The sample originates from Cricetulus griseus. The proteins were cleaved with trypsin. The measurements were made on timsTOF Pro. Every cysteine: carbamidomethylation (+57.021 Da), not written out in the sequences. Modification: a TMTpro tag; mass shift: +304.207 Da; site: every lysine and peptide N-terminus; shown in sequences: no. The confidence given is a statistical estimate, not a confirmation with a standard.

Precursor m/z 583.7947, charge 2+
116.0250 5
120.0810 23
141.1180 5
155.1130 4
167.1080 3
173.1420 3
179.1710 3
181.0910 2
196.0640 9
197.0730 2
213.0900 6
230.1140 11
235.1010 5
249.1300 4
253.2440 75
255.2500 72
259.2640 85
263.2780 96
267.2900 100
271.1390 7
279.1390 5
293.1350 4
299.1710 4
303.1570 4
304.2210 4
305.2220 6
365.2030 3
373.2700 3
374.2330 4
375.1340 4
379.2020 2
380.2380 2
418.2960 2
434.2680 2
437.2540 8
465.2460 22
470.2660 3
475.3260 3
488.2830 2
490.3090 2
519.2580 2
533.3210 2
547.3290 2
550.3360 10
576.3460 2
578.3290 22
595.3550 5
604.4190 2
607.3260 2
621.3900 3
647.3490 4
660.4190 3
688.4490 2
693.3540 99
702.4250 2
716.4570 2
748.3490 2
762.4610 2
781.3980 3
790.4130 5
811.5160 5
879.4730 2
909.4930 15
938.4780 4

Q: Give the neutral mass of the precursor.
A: It is 1165.575 Da, since (m/z − 1.00728) × 2 gives that value.

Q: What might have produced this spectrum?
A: {"CLDPFPN": "85%", "something unlisted": "15%"}

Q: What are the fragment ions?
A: 230.1140 y2 +PN; 465.2460 b1 +C; 578.3290 b2 +L; 693.3540 b3 +D; 790.4130 b4 +P; 213.0900 y2-NH3; 437.2540 a1; 550.3360 a2; 120.0810 F immonium